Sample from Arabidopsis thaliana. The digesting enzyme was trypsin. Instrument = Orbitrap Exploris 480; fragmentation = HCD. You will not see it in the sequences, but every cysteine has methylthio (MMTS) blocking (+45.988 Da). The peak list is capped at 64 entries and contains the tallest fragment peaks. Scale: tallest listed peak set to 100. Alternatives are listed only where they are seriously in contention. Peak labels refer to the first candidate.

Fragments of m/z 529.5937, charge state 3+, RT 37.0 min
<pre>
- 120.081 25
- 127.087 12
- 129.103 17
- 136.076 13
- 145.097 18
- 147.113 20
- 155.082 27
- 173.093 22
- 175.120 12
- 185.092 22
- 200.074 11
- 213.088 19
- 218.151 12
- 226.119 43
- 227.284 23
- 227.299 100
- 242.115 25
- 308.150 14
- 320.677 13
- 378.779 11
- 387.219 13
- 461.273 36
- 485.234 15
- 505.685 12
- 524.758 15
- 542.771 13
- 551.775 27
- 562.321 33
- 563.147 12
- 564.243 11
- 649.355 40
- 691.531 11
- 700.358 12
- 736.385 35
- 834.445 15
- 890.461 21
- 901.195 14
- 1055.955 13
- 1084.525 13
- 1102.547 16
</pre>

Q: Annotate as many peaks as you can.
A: 129.10 [y1-H2O], 145.10 [a2], 147.11 [y1], 155.08 [b2-H2O], 173.09 [b2], 185.09 [SP internal], 213.09 [PD internal], 226.12 [PQ internal], 242.12 [b3-H2O], 461.27 [y5], 485.23 [b5], 542.77 [y12-H2O(2+)], 551.78 [y12(2+)], 562.32 [y6], 649.36 [y7], 736.39 [y8], 890.46 [y10], 1084.53 [y12-H2O], 1102.55 [y12]

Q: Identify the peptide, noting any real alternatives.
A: ATSPQPDGPSSTGGSLK
Chance of being right: 99%
Next best: -